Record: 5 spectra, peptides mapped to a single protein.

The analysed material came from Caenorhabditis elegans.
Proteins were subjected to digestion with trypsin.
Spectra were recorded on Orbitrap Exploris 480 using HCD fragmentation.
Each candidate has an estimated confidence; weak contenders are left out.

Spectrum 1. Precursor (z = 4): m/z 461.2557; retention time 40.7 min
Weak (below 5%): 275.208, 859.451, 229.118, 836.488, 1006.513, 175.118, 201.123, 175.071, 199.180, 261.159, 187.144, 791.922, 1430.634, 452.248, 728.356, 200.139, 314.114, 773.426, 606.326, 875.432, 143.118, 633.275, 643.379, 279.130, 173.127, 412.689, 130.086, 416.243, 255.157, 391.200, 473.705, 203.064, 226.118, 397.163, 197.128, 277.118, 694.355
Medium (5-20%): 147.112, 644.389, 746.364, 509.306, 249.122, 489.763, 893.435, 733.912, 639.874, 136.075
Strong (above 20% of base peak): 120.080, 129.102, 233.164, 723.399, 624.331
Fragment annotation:
147.112  y1
275.208  y2
509.306  y4
255.157  y4^2
624.331  y5
723.399  y6
836.488  y7
639.874  y11^2
733.912  y13^2
261.159  b2
893.435  b8
1006.513  b9
129.102  y1-18
130.086  y1-17
606.326  y5-18
633.275  b6-18
875.432  b8-18
233.164  a2
175.071  int. DS-28
201.123  int. LD-28
203.064  int. DS
229.118  int. LD
120.080  imm F
Candidate: FLDSTSKNLLVDSFKK
Estimated probability: 0.99

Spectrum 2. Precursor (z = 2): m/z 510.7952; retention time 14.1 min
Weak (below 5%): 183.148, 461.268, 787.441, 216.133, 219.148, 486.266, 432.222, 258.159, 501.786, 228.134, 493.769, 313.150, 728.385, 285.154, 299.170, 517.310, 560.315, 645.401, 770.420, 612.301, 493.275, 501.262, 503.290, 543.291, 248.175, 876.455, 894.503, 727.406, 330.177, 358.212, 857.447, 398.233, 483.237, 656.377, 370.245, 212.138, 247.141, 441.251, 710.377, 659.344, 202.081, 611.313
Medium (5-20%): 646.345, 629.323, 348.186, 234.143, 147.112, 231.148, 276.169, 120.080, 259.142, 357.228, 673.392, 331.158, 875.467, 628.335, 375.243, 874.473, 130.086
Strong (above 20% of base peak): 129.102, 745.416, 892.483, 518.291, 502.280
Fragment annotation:
147.112  y1
234.143  y2
348.186  y3
461.268  y4
518.291  y5
646.345  y6
745.416  y7
892.483  y8
276.169  b2
503.290  b4
560.315  b5
787.441  b7
874.473  b8
129.102  y1-18
130.086  y1-17
216.133  y2-18
330.177  y3-18
331.158  y3-17
501.262  y5-17
628.335  y6-18
629.323  y6-17
727.406  y7-18
728.385  y7-17
258.159  b2-18
259.142  b2-17
357.228  b3-18
358.212  b3-17
486.266  b4-17
543.291  b5-17
656.377  b6-17
770.420  b7-17
857.447  b8-17
248.175  a2
501.786  prec-18^2
502.280  prec-17^2
202.081  int. NS
219.148  int. FV-28
228.134  int. VQ
247.141  int. FV
285.154  int. VQG
299.170  int. QGI
432.222  int. FVQG
120.080  imm F
Candidate: KFVQGINSK
Estimated probability: 0.99

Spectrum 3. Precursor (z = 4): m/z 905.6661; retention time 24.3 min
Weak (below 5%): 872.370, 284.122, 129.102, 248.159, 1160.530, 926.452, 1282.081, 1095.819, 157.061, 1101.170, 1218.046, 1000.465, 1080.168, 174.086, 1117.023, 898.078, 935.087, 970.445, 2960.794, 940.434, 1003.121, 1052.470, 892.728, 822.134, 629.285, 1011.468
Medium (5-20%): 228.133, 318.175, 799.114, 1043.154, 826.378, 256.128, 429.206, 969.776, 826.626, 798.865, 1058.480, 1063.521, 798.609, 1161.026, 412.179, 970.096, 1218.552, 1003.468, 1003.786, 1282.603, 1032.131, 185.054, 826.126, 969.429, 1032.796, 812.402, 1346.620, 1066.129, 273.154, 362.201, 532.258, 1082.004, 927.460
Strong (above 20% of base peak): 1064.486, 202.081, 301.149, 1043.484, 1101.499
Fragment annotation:
248.159  y2
362.201  y3
812.402  y7
926.452  y8
1063.521  y9
532.258  y9^2
1117.023  y19^2
1160.530  y20^2
1218.046  y21^2
1282.081  y22^2
940.434  y24^3
969.429  y25^3
1003.121  y26^3
1032.131  y27^3
1064.486  y28^3
202.081  b2
301.149  b3
429.206  b4
129.102  y1-18
185.054  b2-17
284.122  b3-17
412.179  b4-17
174.086  a2
273.154  a3
228.133  int. VQ
629.285  int. PSTSQQ
927.460  y8+i
1161.026  y20^2+i
1218.552  y21^2+i
Candidate: SNVQPSTSQQQDSAYTKEEM[+15.9949]TTVHNTYSVNTK
Estimated probability: 0.99

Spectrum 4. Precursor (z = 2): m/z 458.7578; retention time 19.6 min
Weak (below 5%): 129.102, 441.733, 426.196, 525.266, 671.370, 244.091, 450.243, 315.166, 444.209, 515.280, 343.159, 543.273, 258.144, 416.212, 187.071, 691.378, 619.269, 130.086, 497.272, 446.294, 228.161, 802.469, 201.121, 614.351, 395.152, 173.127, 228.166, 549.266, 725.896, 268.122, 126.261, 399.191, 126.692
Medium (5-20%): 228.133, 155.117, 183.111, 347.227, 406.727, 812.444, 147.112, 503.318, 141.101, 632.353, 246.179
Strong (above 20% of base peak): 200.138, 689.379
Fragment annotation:
147.112  y1
246.179  y2
347.227  y3
446.294  y4
503.318  y5
632.353  y6
689.379  y7
802.469  y8
228.133  b2
129.102  y1-18
130.086  y1-17
614.351  y6-18
671.370  y7-18
200.138  a2
450.243  prec-17^2
173.127  int. VT-28
183.111  int. VT-18
187.071  int. GE
201.121  int. VT
244.091  int. GEG
258.144  int. GVT
343.159  int. GEGV
Candidate: NIGEGVTVK
Estimated probability: 0.99

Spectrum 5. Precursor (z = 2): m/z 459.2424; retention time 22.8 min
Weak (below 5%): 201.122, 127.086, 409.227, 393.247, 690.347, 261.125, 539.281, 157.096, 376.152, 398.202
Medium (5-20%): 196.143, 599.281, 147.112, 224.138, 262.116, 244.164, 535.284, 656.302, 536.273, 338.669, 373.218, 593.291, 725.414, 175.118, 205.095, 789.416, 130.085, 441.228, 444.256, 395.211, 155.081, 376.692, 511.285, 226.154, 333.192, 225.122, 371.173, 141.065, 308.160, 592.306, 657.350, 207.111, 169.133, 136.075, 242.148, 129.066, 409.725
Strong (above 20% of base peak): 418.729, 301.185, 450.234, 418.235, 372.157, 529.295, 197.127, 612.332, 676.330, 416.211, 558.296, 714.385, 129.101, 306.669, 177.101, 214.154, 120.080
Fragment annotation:
147.112  y1
244.164  y2
301.185  y3
416.211  y4
529.295  y5
676.330  y6
338.669  y6^2
789.416  y7
395.211  y7^2
242.148  b2
129.101  y1-18
130.085  y1-17
226.154  y2-18
398.202  y4-18
511.285  y5-18
612.332  y6-64
306.669  y6-64^2
725.414  y7-64
224.138  b2-18
225.122  b2-17
371.173  b3-18
372.157  b3-17
599.281  b5-18
656.302  b6-18
214.154  a2
450.234  prec-18^2
127.086  int. GP-28
155.081  int. GP
261.125  int. LM[+15.9949]
376.152  int. M[+15.9949]LD
Candidate: QLM[+15.9949]LDGPK
Estimated probability: 0.99

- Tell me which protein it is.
  Guanyl-specific ribonuclease pgl-1 (pgl-1, Q9TZQ3).

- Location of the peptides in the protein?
  QLMLDGPK (206-213), FLDSTSKNLLVDSFKK (412-427), KFVQGINSK (427-435), SNVQPSTSQQQDSAYTKEEMTTVHNTYSVNTK (459-490), NIGEGVTVK (534-542).

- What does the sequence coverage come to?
  The peptides include 73 of the 730 residues of the protein (10%).